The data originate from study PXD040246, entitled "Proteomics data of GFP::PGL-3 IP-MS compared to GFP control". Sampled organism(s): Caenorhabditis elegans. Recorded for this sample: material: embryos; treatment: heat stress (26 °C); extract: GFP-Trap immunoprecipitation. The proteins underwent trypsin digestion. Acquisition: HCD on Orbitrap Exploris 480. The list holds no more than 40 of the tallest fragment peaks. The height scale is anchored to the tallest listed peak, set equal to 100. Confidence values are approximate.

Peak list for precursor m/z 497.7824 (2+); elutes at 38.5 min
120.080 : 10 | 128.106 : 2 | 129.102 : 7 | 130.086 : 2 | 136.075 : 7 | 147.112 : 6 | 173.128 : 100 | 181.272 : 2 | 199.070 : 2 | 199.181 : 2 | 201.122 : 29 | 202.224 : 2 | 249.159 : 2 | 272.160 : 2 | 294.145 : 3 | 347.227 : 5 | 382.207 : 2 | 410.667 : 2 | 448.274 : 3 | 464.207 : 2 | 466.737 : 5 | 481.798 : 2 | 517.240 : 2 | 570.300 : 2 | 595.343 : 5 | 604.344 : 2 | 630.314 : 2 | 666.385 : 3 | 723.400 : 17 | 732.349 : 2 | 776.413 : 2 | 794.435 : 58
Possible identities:
* SIAGAFTSIK (firm)
Modified residues: none
Mass error: +0.8 ppm
Matched intensity: 86%
Organism: Caenorhabditis elegans
Residues the ladder does not order: S1-I2, S8-I9
Fragment matches: 147.112 y1 | 347.227 y3 | 448.274 y4 | 595.343 y5 | 666.385 y6 | 723.400 y7 | 794.435 y8 | 201.122 b2 | 272.160 b3 | 129.102 y1-H2O | 130.086 y1-NH3 | 382.207 b5-H2O | 630.314 b7-H2O | 173.128 a2 | 120.080 imm. F